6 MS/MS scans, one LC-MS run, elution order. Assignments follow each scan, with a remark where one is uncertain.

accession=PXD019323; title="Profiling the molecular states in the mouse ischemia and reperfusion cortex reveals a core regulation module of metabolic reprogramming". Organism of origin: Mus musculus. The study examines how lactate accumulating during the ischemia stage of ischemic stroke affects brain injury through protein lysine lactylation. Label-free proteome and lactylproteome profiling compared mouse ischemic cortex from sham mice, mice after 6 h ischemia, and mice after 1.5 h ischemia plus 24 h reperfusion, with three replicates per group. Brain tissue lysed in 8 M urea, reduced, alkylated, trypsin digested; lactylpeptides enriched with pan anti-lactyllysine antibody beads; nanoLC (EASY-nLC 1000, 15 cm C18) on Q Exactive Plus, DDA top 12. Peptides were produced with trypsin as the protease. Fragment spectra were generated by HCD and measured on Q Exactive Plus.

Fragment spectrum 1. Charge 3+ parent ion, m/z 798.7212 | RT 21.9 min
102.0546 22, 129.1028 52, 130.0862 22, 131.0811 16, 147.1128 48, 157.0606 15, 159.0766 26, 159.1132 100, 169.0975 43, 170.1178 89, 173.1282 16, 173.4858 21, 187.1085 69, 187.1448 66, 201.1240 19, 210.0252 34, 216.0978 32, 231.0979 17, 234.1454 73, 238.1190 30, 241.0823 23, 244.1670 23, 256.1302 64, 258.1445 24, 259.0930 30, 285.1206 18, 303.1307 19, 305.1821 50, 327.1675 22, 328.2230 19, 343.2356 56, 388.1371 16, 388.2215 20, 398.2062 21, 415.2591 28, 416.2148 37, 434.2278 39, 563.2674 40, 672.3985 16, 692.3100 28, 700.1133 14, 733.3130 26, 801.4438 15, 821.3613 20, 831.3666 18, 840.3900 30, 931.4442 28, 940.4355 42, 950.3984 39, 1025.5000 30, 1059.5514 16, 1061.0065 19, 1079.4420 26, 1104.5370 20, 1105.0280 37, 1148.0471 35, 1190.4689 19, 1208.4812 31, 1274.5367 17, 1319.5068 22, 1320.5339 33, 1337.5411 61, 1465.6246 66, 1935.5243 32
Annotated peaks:
y1 +K	147.1128
y2 +S	234.1454
y3 +A	305.1821
y4 +E	434.2278
y5 +E	563.2674
y6 +E	692.3100
y7 +E	821.3613
y8 +E	950.3984
y9 +E	1079.4420
y10 +E	1208.4812
y11 +E	1337.5411
y12 +K	1465.6246
y12++	733.3130
y13++ +K(hib)	840.3900
y15++ +SL	940.4355
y17++ +GL	1025.5000
y18++ +A	1061.0065
y19++ +S	1104.5370
y20++ +S	1148.0471
b2 +VS	187.1085
y1-H2O	129.1028
y1-NH3	130.0862
y4-H2O	416.2148
y10-H2O	1190.4689
y11-H2O	1319.5068
y13-H2O++	831.3666
y15-H2O++	931.4442
b2-H2O	169.0975
b3-H2O	256.1302
b4-H2O	327.1675
a2	159.1132
SA-CO internal	131.0811
SA internal	159.0766
LS-CO internal	173.1282
LS internal	201.1240
SAG internal	216.0978
EE-CO internal	231.0979
EE-H2O internal	241.0823
KE internal	258.1445
EE internal	259.0930
SSAG internal	303.1307
LK(hib) internal	328.2230
K(hib)K internal	343.2356
EEE internal	388.1371
SLK(hib) internal	415.2591
E immonium	102.0546
Interpretation: VSSAGLSLK(hib)KEEEEEEEEASK
Probability correct: 0.85
Not ruled out: none
Theoretical neutral mass: 2393.1333 Da | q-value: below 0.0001

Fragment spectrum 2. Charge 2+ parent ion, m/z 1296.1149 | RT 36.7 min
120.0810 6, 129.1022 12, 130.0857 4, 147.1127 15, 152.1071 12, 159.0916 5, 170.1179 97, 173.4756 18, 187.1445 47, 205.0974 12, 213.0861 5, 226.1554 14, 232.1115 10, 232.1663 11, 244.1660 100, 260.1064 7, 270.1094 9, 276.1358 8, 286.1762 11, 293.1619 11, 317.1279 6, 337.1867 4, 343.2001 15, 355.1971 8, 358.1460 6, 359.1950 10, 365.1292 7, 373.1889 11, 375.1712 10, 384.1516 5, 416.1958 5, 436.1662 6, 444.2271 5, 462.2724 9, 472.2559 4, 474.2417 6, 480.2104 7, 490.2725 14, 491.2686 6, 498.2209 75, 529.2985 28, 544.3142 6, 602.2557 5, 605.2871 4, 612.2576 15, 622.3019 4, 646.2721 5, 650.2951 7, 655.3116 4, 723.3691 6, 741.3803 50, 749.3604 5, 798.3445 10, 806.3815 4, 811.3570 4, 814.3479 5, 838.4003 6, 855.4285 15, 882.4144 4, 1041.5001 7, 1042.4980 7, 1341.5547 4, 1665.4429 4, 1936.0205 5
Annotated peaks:
y1 +K	147.1127
y2 +P	244.1660
y3 +D	359.1950
y5 +GI	529.2985
y7 +PD	741.3803
y8 +N	855.4285
y9 +W	1041.5001
b2 +FG	205.0974
b3 +A	276.1358
b4 +K(hib)	490.2725
b5 +C(cam)	650.2951
b6 +V	749.3604
b7 +G	806.3815
y1-H2O	129.1022
y1-NH3	130.0857
y2-H2O	226.1554
y7-H2O	723.3691
y8-NH3	838.4003
b4-H2O	472.2559
a4	462.2724
a5	622.3019
PDG internal	270.1094
C(cam)VG internal	317.1279
GAK(hib) internal	343.2001
NPDG internal	384.1516
C(cam)VGV internal	416.1958
GSIW internal	444.2271
K(hib)C(cam)V internal	474.2417
PDGID internal	498.2209
F immonium	120.0810
W immonium	159.0916
y9 isotope	1042.4980
Interpretation: FGAK(hib)C(cam)VGVGESDGSIWNPDGIDPK
Probability correct: 0.90
Not ruled out: none
Theoretical neutral mass: 2590.2010 Da | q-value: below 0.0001

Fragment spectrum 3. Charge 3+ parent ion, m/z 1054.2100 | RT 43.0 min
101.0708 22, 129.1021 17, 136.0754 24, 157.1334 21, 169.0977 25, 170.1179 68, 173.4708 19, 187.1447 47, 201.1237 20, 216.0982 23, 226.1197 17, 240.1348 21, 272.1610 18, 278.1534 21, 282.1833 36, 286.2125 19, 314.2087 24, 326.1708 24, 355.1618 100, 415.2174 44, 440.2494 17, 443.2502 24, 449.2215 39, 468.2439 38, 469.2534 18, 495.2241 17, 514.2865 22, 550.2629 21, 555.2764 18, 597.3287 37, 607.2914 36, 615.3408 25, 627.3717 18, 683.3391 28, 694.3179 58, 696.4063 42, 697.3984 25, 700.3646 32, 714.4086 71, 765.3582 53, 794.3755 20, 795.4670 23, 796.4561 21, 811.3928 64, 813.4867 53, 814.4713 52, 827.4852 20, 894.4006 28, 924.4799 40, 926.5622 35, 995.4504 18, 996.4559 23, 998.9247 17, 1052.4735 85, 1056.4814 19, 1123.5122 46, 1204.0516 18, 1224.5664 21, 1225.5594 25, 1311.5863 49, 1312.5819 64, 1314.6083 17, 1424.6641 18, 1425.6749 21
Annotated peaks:
y2 +MK	278.1534
y4 +GN	449.2215
y5 +T	550.2629
y6 +G	607.2914
y7 +S	694.3179
y8 +A	765.3582
y9 +E	894.4006
y10 +T	995.4504
y11 +G	1052.4735
y12 +A	1123.5122
y13 +T	1224.5664
y14 +S	1311.5863
y15 +I	1424.6641
b6	714.4086
b7 +V	813.4867
b8 +I	926.5622
b13++	697.3984
y1-H2O	129.1021
b2-H2O	169.0977
b3-H2O	282.1833
b6-H2O	696.4063
b7-H2O	795.4670
b7-NH3	796.4561
SL internal	201.1237
SQ internal	216.0982
PAA internal	240.1348
SLA internal	272.1610
K(hib)V-CO internal	286.2125
K(hib)V internal	314.2087
PAAD internal	355.1618
AEK(hib) internal	415.2174
EK(hib)V internal	443.2502
PAADL internal	468.2439
AEK(hib)V internal	514.2865
PAADLS internal	555.2764
Q immonium	101.0708
y13 isotope	1225.5594
y14 isotope	1312.5819
y15 isotope	1425.6749
Interpretation: VSLAEK(hib)VIPAADLSQQISTAGTEASGTGNMK
Probability correct: 0.90
Not ruled out: none
Theoretical neutral mass: 3159.5969 Da | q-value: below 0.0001

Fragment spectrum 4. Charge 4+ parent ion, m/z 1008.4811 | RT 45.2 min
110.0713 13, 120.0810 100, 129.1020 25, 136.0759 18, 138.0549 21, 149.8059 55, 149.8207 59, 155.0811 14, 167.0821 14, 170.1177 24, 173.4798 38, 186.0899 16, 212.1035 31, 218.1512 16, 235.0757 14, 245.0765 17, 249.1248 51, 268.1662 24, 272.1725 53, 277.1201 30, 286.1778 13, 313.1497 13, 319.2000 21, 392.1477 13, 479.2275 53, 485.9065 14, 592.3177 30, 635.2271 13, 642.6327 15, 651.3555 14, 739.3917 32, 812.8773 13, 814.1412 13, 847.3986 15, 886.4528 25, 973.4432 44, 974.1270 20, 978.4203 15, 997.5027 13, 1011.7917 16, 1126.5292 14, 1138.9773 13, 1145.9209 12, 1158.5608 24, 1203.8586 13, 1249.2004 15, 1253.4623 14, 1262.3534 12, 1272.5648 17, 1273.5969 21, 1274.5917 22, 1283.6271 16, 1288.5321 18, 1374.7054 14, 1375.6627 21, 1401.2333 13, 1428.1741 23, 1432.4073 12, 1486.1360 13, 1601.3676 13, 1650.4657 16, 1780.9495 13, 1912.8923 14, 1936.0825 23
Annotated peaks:
y2 +AK	218.1512
y3 +T	319.2000
y4 +C(cam)	479.2275
y5 +I	592.3177
y6 +F	739.3917
y7 +F	886.4528
y10 +GSQ	1158.5608
y11 +N(deam)	1273.5969
b2 +FE	277.1201
b3 +D	392.1477
b5 +EN	635.2271
y1-H2O	129.1020
y15-H2O++	812.8773
b26-NH3++	1428.1741
a2	249.1248
GPG internal	212.1035
PGI internal	268.1662
H immonium	110.0713
F immonium	120.0810
y11 isotope	1274.5917
Interpretation: FEDENFILK(hib)HTGPGILSM(ox)ANAGPNTN(deam)GSQFFIC(cam)TAK selected as M+1
Probability correct: 0.40
Not ruled out: none

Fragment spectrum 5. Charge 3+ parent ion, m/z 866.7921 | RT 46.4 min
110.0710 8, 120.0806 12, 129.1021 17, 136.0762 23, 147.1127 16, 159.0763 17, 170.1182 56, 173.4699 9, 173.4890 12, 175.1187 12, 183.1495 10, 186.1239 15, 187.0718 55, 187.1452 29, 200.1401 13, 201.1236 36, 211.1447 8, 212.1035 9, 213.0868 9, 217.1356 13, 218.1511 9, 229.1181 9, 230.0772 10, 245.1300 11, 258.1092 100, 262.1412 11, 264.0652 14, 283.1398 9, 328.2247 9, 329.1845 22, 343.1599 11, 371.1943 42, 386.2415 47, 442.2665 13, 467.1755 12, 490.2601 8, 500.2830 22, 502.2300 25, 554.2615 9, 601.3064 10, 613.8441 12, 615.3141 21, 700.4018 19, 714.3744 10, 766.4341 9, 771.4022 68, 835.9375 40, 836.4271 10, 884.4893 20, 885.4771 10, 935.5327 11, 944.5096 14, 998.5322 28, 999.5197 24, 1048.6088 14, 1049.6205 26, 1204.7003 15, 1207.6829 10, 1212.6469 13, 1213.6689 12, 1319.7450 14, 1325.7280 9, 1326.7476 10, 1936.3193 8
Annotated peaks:
y1 +K	147.1127
y2 +A	218.1511
y4 +PA	386.2415
y5 +N	500.2830
y6 +D	615.3141
y7 +V	714.3744
y8 +G	771.4022
y9 +I	884.4893
y10 +N	998.5322
y11 +K(hib)	1212.6469
y12 +L	1325.7280
y19++	999.5197
b2 +DA	187.0718
b3 +A	258.1092
b4 +L	371.1943
b5 +M	502.2300
b6 +V	601.3064
y1-H2O	129.1021
y2-H2O	200.1401
y2-NH3	201.1236
a2	159.0763
NP internal	212.1035
ND internal	230.0772
NPA internal	283.1398
LK(hib) internal	328.2247
K(hib)N internal	329.1845
LK(hib)N internal	442.2665
Interpretation: DAALMVTNDGATILK(hib)NIGVDNPAAK
Probability correct: 0.90
Not ruled out: none
Theoretical neutral mass: 2597.3371 Da | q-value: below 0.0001

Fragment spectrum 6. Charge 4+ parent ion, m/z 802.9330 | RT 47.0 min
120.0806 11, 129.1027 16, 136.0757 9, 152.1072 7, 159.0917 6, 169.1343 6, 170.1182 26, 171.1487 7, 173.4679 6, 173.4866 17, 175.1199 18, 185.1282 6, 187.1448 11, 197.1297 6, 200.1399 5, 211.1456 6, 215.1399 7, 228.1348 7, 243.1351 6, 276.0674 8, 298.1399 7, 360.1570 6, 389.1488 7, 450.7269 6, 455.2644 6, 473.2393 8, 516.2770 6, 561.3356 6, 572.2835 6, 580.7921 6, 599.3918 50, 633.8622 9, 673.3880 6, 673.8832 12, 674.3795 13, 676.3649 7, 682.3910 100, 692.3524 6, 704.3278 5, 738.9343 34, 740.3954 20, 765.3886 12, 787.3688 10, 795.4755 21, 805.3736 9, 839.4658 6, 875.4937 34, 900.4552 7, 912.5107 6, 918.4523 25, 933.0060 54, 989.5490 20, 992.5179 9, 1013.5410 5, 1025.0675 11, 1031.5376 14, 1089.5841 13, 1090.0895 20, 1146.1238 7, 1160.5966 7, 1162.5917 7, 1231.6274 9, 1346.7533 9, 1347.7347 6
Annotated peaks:
y1 +R	175.1199
y4 +K(hib)PL	599.3918
y7 +PTD	912.5107
y10++ +PTR	633.8622
y11++ +P	682.3910
y11+++	455.2644
y12++ +L	738.9343
y13++ +I	795.4755
y14++ +C(cam)	875.4937
y15++ +D	933.0060
y16++ +L	989.5490
y17++ +A	1025.0675
y18++ +E	1089.5841
y19++ +L	1146.1238
b8	704.3278
b9 +T	805.3736
b10 +L	918.4523
b11 +L	1031.5376
b11++	516.2770
b12 +E	1160.5966
b12++	580.7921
b13 +A	1231.6274
y11-NH3	1346.7533
y11-H2O++	673.3880
y11-NH3++	673.8832
b9-H2O	787.3688
b10-H2O	900.4552
b10-H2O++	450.7269
b11-H2O	1013.5410
b12-NH3++	572.2835
AL internal	185.1282
TL-CO internal	187.1448
TL-H2O internal	197.1297
LP internal	211.1456
TL internal	215.1399
LE internal	243.1351
DC(cam) internal	276.0674
LDC(cam) internal	389.1488
y11-NH3++ isotope	674.3795
y18++ isotope	1090.0895
Interpretation: KDGSASGTTLLEALDC(cam)ILPPTRPTDK(hib)PLR
Probability correct: 0.90
Not ruled out: none
Theoretical neutral mass: 3207.6809 Da | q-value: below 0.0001